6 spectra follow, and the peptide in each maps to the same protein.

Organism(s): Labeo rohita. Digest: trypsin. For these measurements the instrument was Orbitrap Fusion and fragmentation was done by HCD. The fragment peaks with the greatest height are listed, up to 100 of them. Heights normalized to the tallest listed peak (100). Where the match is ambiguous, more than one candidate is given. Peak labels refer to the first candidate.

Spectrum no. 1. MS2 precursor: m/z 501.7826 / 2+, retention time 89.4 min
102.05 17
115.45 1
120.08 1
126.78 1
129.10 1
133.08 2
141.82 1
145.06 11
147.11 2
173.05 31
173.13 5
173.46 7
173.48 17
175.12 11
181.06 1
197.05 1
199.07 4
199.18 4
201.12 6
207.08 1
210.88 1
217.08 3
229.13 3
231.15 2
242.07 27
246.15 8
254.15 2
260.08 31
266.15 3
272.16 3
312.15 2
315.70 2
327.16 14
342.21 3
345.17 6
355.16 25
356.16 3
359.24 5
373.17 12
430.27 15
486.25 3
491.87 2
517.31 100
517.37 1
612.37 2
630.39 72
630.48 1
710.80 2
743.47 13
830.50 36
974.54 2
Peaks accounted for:
m/z 517.31: y5
m/z 630.39: y6
m/z 830.50: y8
m/z 173.05: b1
m/z 260.08: b2
m/z 242.07: b2-H2O
m/z 355.16: b3-H2O
m/z 102.05: immonium E
m/z 430.27: y4
m/z 743.47: y7
m/z 373.17: b3
m/z 145.06: a1
m/z 175.12: y1
m/z 246.15: y2
m/z 345.17: a3
m/z 201.12: int(SL)
m/z 359.24: y3
m/z 173.13: int(SL-CO)
m/z 229.13: y2-NH3
m/z 272.16: int(ISA)
m/z 342.21: y3-NH3
m/z 486.25: b4
m/z 254.15: int(ISA-H2O)
m/z 612.37: y6-H2O
m/z 315.70: y6(2+)
Peptide call: [+43.0058]-ESLISALAR (confidence 0.90)

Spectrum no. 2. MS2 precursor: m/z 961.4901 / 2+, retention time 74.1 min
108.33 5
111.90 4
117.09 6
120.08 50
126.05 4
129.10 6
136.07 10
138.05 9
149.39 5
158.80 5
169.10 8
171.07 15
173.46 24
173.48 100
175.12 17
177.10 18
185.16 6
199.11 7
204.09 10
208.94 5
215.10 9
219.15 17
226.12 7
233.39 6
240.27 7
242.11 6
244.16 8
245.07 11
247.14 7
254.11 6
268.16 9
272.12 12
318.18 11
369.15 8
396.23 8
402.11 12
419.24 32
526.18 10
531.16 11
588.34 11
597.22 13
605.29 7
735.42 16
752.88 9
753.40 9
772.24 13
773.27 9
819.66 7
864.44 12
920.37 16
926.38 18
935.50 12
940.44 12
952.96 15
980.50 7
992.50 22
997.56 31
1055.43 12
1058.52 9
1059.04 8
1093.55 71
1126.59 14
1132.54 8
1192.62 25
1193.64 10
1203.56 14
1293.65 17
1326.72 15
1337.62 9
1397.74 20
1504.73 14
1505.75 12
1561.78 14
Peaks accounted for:
m/z 1093.55: y10
m/z 120.08: immonium F
m/z 1192.62: y11
m/z 992.50: y9
m/z 1293.65: y12
m/z 219.15: a2
m/z 175.12: y1
m/z 1561.78: y15
m/z 588.34: y6
m/z 752.88: y14(2+)
m/z 1058.52: b10
m/z 247.14: b2
Peptide call: FVNGPNTVTQEFSAAALR (confidence 0.99)

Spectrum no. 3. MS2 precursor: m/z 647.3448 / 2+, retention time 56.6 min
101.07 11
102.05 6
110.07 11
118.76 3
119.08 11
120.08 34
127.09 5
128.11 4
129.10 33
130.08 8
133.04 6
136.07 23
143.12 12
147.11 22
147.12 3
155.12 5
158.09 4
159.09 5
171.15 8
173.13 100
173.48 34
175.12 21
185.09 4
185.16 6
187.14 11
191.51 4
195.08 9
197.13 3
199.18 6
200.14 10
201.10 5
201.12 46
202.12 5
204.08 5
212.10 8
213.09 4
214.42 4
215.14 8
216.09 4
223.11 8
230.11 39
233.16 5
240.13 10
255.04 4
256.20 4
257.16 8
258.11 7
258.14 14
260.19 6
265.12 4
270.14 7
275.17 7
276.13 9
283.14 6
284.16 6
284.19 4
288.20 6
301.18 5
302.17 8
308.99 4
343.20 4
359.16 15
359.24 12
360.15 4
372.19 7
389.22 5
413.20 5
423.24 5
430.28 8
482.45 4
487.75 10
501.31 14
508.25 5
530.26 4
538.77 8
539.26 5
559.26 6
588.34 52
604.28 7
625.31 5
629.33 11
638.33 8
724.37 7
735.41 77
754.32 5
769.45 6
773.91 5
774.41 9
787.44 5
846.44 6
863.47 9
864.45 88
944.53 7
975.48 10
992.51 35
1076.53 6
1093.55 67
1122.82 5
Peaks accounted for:
m/z 173.13: a2
m/z 864.45: y8
m/z 735.41: y7
m/z 1093.55: y10
m/z 588.34: y6
m/z 201.12: b2
m/z 230.11: int(TQ)
m/z 992.51: y9
m/z 120.08: immonium F
m/z 175.12: y1
m/z 359.16: int(TQE)
m/z 501.31: y5
m/z 359.24: y3
m/z 101.07: immonium Q
m/z 487.75: y9-H2O(2+)
m/z 975.48: y9-NH3
m/z 538.77: y10-NH3(2+)
m/z 430.28: y4
m/z 212.10: int(TQ-H2O)
m/z 638.33: p-H2O(2+)
m/z 302.17: b3
m/z 258.11: int(QE)
m/z 1076.53: y10-NH3
m/z 288.20: y2
m/z 284.16: b3-H2O
m/z 846.44: y8-H2O
m/z 102.05: immonium E
m/z 559.26: b5
m/z 413.20: b4-NH3
m/z 158.09: y1-NH3
Peptide call: TVTQEFSAAALR (confidence 0.99)

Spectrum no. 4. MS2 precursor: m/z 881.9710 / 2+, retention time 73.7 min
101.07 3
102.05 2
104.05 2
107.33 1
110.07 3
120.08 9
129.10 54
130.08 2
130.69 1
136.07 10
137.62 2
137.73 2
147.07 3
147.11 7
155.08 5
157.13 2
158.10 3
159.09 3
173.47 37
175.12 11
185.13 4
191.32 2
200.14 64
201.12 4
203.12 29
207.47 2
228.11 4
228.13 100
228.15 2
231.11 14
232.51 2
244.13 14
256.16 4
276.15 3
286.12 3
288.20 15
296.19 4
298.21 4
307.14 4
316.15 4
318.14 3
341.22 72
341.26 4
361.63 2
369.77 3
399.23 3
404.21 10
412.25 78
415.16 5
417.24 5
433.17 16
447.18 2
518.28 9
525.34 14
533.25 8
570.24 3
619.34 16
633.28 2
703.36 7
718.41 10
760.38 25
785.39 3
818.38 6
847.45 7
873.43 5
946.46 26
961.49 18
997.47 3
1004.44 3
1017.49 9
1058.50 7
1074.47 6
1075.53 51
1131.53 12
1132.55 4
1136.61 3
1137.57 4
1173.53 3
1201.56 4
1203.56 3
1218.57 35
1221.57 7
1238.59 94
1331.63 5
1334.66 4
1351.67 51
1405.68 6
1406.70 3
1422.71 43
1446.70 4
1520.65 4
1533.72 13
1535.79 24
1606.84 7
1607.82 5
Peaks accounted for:
m/z 228.13: b2
m/z 1238.59: y10
m/z 412.25: b4
m/z 341.22: b3
m/z 200.14: a2
m/z 129.10: a1
m/z 1351.67: y11
m/z 1075.53: y9
m/z 1422.71: y12
m/z 1535.79: y13
m/z 961.49: y8
m/z 619.34: y5
m/z 288.20: y2
m/z 525.34: b5
m/z 175.12: y1
m/z 718.41: y6
m/z 136.07: immonium Y
m/z 847.45: y7
m/z 1221.57: y10-NH3
m/z 1058.50: y9-NH3
m/z 1606.84: y14
m/z 1405.68: y12-NH3
m/z 417.24: y3
m/z 298.21: int(LAL)
m/z 185.13: int(AL)
m/z 201.12: int(VT)
m/z 256.16: int(ALA)
m/z 102.05: immonium E
m/z 157.13: int(AL-CO)
Peptide call: [+57.0215]-VALALYNNEVTTEIR (confidence 0.90)

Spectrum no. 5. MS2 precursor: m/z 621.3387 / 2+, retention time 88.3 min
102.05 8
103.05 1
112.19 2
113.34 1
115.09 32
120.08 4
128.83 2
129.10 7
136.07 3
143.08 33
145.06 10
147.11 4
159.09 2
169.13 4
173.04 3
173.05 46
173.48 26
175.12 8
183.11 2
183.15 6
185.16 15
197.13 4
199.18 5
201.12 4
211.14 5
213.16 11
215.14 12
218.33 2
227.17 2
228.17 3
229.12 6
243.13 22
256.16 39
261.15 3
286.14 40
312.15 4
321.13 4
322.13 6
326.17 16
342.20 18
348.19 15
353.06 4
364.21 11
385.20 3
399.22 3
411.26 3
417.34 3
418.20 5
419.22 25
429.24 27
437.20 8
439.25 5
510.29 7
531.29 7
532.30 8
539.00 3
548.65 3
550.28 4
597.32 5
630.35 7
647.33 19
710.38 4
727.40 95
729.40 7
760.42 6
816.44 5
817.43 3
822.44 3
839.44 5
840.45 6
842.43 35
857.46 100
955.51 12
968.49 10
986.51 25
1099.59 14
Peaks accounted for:
m/z 857.46: y8
m/z 256.16: b2
m/z 143.08: b1
m/z 115.09: a1
m/z 429.24: y8(2+)
m/z 419.22: y4
m/z 986.51: y9
m/z 243.13: int(IE)
m/z 647.33: y6
m/z 342.20: int(LDI)
m/z 326.17: int(PLD)
m/z 348.19: y3
m/z 1099.59: y10
m/z 215.14: int(IE-CO)
m/z 968.49: y9-H2O
m/z 532.30: y5
m/z 102.05: immonium E
m/z 129.10: y1-H2O
m/z 510.29: int(PLDIA)
m/z 760.42: y7
m/z 229.12: int(LD)
m/z 183.15: int(PL-CO)
m/z 597.32: int(PLDIAS)
m/z 439.25: int(PLDI)
m/z 211.14: int(PL)
m/z 201.12: int(LD-CO)
m/z 147.11: y1
m/z 261.15: y2
m/z 385.20: b3
m/z 228.17: a2
Peptide call: [+43.0058]-VIEPLDIASNK (confidence 0.85) / anything else (confidence 0.15)

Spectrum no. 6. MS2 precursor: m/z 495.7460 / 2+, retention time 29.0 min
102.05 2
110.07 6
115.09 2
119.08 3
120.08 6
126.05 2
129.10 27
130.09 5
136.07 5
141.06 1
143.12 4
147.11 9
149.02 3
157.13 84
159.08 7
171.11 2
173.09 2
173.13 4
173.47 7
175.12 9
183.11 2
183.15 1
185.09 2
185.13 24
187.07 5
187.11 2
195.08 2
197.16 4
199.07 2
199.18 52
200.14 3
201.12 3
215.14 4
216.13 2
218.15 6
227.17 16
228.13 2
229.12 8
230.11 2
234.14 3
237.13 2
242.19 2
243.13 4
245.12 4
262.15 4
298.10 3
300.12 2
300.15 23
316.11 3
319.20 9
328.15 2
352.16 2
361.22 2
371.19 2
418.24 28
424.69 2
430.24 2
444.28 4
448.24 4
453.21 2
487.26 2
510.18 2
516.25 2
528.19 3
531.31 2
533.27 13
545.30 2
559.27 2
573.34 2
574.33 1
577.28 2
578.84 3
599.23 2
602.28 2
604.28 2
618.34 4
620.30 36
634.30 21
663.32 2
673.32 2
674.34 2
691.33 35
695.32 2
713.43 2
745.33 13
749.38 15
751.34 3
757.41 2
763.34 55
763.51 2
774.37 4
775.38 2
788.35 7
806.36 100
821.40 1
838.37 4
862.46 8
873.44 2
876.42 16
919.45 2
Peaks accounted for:
m/z 806.36: y8
m/z 157.13: a2
m/z 620.30: y6
m/z 691.33: y7
m/z 418.24: y4
m/z 185.13: b2
m/z 300.15: b3
m/z 533.27: y5
m/z 175.12: y1
m/z 229.12: int(LD)
m/z 788.35: y8-H2O
m/z 159.08: int(AS)
m/z 187.07: int(DA)
m/z 262.15: y2
m/z 245.12: y2-NH3
m/z 201.12: int(LD-CO)
m/z 673.32: y7-H2O
m/z 602.28: y6-H2O
m/z 919.45: y9
m/z 361.22: y3
m/z 371.19: b4
m/z 187.11: int(VS)
m/z 141.06: int(AS-H2O)
Peptide call: ALDASDGVSR (confidence 0.99)

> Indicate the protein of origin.
Collagen alpha-3(VI) chain-like protein (ROHU_018803, A0A498NB91).